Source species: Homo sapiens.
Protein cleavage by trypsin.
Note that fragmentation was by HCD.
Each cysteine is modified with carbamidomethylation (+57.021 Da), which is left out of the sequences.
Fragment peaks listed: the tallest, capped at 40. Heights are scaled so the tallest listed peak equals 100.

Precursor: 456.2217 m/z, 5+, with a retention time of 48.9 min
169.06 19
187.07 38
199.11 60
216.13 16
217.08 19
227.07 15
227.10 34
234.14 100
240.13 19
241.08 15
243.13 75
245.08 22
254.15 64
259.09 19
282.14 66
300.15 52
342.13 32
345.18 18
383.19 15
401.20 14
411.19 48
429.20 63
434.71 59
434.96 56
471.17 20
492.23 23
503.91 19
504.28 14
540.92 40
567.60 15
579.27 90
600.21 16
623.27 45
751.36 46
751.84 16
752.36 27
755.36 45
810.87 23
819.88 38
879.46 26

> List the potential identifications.
EGLELPEDEEEKKKMEESK
ID confidence: secure, 99%

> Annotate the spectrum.
m/z 234.14: y2
m/z 579.27: y14+++
m/z 243.13: int. LE
m/z 282.14: b3-H2O
m/z 429.20: b4
m/z 199.11: int. PE-CO
m/z 300.15: b3
m/z 411.19: b4-H2O
m/z 751.36: y6
m/z 623.27: y5
m/z 755.36: y12++
m/z 187.07: b2
m/z 819.88: y13++
m/z 227.10: int. PE
m/z 342.13: int. PED
m/z 879.46: y7
m/z 810.87: y13-H2O++
m/z 492.23: y4
m/z 245.08: int. ED
m/z 471.17: int. PEDE
m/z 169.06: b2-H2O
m/z 503.91: y12+++
m/z 259.09: int. EE
m/z 217.08: int. ES
m/z 345.18: y3-H2O
m/z 216.13: y2-H2O
m/z 600.21: int. PEDEE
m/z 241.08: int. EE-H2O
m/z 227.07: int. ED-H2O
m/z 401.20: a4
m/z 504.28: y8++